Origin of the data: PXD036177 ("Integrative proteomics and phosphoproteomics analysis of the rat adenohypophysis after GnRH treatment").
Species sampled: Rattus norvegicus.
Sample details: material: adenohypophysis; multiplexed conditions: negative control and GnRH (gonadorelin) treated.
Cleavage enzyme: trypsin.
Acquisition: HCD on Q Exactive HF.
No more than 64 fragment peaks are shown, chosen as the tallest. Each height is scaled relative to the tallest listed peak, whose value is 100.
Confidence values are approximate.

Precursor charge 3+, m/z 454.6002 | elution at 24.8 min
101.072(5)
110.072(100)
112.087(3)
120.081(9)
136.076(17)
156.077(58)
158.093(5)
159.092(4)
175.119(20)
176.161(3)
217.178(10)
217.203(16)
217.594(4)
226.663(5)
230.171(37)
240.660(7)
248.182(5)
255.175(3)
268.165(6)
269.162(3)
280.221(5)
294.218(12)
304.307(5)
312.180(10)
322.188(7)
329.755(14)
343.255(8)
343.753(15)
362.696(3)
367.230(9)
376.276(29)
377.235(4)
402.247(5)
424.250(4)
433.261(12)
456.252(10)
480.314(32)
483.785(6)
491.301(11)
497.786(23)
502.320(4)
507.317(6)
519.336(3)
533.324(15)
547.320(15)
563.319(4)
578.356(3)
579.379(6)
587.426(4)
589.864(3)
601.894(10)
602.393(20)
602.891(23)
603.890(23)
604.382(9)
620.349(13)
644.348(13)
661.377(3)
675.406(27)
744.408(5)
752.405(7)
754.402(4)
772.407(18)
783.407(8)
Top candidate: [TMT6plex]-IHVYEDK[TMT6plex]
Confidence in the match: 0.95
Alternatives: none close
Modified residues: a TMT 6/10/11-plex tag on the N-terminus and a TMT 6/10/11-plex tag on K7; Chemical formula: C57[13C]8H102N12[15N]2O17; Precursor error: +2.3 ppm; Explained intensity: 34%; Bond coverage: 6 of 6; Precursor neutral mass: 1360.779 Da
Ion assignments: 110.072 -> immonium H, 136.076 -> immonium Y, 230.171 -> cleaved tag, 240.660 -> b2 2+, 343.255 -> b1, 376.276 -> y1, 480.314 -> b2, 491.301 -> y2, 579.379 -> b3, 620.349 -> y3, 783.407 -> y4